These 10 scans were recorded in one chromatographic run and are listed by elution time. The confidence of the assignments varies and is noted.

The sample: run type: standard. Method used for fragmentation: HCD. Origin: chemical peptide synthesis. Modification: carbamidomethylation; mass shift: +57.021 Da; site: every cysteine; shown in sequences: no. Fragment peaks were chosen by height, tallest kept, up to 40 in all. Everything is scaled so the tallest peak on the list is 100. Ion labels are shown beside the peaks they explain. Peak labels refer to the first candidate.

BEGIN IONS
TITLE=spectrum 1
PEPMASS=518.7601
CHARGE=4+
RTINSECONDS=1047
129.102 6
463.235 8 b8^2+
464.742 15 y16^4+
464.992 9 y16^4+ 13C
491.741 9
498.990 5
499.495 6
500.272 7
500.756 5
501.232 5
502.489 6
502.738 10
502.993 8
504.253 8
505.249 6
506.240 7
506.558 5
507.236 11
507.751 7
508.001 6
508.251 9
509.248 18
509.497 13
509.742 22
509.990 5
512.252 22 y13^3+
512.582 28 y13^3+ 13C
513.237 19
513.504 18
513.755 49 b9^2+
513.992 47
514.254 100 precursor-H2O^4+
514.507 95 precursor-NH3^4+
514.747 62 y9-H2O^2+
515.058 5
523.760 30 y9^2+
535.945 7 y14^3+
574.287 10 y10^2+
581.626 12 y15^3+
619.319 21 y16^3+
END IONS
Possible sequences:
1. SEIHAHLHTPGNCSRISR 0.90
Theoretical neutral mass: 2071.0130 Da
Mass error: -0.8 ppm
Explained intensity: 63%
Bond coverage: 6 of 17
Measured neutral mass: 2071.011 Da

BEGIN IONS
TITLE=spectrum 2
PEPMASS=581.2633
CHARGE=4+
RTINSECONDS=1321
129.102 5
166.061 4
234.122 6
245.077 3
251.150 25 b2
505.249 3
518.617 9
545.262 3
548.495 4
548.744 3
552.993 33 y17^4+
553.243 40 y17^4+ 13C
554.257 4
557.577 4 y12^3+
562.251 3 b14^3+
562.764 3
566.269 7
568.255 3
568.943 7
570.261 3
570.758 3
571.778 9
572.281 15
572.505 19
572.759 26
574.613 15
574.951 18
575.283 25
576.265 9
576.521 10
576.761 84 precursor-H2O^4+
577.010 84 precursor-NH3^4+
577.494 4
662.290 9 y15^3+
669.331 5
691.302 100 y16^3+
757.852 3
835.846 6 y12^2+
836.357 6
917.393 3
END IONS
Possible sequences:
1. LHSGEKPFQCPQCDRCFR 0.60
Measured neutral mass: 2321.024 Da

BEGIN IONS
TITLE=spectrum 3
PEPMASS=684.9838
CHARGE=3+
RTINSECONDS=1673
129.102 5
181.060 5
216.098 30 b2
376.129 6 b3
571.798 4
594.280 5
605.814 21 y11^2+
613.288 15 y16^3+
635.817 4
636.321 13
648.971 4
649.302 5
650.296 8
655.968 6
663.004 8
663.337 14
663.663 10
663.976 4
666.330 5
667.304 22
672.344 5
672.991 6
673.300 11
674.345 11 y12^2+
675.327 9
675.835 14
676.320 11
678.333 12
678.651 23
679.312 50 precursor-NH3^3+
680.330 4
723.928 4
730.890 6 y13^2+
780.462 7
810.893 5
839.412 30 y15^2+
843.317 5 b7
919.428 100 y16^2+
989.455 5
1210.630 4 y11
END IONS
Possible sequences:
1. SQCGCLHPAGSYFKVGER 0.90
Theoretical neutral mass: 2051.9306 Da
Mass error: -0.5 ppm
Explained intensity: 54%
Bond coverage: 5 of 17
Measured neutral mass: 2051.930 Da

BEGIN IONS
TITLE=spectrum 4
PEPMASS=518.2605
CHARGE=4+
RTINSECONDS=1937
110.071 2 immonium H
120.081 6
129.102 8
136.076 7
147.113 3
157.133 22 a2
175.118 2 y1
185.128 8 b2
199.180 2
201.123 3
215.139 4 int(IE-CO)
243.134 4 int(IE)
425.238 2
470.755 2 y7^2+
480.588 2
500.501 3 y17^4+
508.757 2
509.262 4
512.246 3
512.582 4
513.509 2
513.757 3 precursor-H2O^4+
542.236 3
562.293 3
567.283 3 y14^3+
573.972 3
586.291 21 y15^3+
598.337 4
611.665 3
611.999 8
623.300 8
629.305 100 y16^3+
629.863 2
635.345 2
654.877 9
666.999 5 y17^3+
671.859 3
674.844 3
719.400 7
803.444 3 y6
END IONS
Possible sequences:
1. AIEGGERTCGVHELICIR 0.90
Theoretical neutral mass: 2069.0146 Da
Mass error: -0.8 ppm
Explained intensity: 63%
Bond coverage: 7 of 17
Measured neutral mass: 2069.013 Da

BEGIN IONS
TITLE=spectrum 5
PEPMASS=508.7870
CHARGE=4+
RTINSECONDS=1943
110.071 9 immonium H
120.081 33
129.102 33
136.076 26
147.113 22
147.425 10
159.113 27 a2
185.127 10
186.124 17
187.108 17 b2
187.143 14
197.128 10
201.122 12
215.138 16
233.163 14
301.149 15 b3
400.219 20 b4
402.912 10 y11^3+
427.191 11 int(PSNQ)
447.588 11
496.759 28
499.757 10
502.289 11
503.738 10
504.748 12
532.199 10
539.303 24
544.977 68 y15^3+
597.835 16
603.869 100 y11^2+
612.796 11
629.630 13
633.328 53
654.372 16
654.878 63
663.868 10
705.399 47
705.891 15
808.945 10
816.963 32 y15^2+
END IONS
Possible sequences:
1. SVNVPSNQPSLLGLHSVKR 0.60
Measured neutral mass: 2031.119 Da

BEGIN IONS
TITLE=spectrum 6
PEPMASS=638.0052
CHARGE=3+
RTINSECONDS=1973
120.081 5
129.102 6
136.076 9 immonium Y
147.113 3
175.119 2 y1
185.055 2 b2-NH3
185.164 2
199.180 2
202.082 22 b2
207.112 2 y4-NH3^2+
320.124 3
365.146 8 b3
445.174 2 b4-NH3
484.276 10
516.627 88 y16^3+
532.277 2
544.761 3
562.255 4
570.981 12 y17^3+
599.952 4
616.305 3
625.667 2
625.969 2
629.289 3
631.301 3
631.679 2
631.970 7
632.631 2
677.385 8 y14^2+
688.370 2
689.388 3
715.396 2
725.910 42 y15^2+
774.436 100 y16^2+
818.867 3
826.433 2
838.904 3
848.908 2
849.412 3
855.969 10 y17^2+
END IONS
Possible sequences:
1. SNYPPPLSSAALRGAGPTR 0.90
Theoretical neutral mass: 1910.9963 Da
Mass error: -1.3 ppm
Explained intensity: 77%
Bond coverage: 5 of 18
Measured neutral mass: 1910.994 Da

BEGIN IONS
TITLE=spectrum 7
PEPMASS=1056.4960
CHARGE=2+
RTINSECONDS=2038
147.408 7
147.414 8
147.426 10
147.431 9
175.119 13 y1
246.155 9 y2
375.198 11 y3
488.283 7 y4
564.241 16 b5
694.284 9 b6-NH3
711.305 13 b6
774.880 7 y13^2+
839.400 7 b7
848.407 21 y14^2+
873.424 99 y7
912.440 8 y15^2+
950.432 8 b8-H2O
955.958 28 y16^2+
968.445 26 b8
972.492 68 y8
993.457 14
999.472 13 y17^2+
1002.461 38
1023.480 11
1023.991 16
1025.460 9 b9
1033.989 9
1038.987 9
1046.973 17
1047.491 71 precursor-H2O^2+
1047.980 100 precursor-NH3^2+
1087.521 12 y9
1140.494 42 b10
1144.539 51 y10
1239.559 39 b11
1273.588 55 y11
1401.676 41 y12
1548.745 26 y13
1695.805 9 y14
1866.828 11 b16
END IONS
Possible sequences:
1. NSSQFFKEGDVPCQIEAR 0.99
Theoretical neutral mass: 2110.9742 Da
Mass error: +1.5 ppm
Explained intensity: 85%
Bond coverage: 15 of 17
Measured neutral mass: 2110.977 Da

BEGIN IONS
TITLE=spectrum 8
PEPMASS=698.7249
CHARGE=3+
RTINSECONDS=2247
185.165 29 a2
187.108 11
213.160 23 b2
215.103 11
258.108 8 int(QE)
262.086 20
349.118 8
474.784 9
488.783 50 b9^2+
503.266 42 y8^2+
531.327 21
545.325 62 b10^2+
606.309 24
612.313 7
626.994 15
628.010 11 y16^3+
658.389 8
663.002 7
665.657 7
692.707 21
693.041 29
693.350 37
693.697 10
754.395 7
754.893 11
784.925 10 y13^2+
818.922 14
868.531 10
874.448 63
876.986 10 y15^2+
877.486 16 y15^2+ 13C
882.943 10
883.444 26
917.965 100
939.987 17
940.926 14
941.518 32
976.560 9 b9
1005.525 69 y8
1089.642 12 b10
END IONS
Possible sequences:
1. LVEAIKQGHIPELQEYVK 0.90
Theoretical neutral mass: 2093.1521 Da
Mass error: +0.4 ppm
Explained intensity: 39%
Bond coverage: 5 of 17
Measured neutral mass: 2093.153 Da

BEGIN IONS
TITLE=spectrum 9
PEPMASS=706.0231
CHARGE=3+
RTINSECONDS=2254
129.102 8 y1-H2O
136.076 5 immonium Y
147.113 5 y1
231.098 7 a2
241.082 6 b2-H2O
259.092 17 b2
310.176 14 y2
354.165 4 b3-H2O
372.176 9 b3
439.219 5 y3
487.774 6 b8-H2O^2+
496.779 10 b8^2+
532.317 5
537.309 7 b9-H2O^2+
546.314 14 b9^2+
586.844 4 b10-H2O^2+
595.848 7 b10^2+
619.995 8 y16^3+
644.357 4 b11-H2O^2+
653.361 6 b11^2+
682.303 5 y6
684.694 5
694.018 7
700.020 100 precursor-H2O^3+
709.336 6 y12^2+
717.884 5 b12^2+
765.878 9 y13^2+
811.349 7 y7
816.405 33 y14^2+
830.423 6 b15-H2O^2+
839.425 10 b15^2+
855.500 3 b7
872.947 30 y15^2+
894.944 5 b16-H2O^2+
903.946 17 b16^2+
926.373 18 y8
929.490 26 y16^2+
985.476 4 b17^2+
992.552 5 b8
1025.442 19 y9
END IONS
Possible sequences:
1. EELLTLRHVVDEGADEYK 0.99
Theoretical neutral mass: 2115.0484 Da
Mass error: -0.4 ppm
Explained intensity: 96%
Bond coverage: 14 of 17
Measured neutral mass: 2115.047 Da

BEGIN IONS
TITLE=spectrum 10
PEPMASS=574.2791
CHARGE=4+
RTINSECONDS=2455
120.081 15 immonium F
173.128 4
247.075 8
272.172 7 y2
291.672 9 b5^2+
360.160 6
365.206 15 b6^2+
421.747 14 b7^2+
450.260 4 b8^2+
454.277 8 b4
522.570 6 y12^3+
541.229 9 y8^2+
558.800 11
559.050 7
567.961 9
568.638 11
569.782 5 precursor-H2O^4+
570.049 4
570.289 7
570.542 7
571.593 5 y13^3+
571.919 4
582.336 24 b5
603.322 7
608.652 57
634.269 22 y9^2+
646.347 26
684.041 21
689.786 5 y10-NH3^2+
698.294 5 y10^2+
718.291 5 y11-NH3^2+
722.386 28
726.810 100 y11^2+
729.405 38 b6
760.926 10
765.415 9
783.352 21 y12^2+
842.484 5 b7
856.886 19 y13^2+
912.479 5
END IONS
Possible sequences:
1. RPSLQFLGQWGYHCYEPR 0.90
Theoretical neutral mass: 2293.0851 Da
Mass error: +1.0 ppm
Explained intensity: 59%
Bond coverage: 8 of 17
Measured neutral mass: 2293.087 Da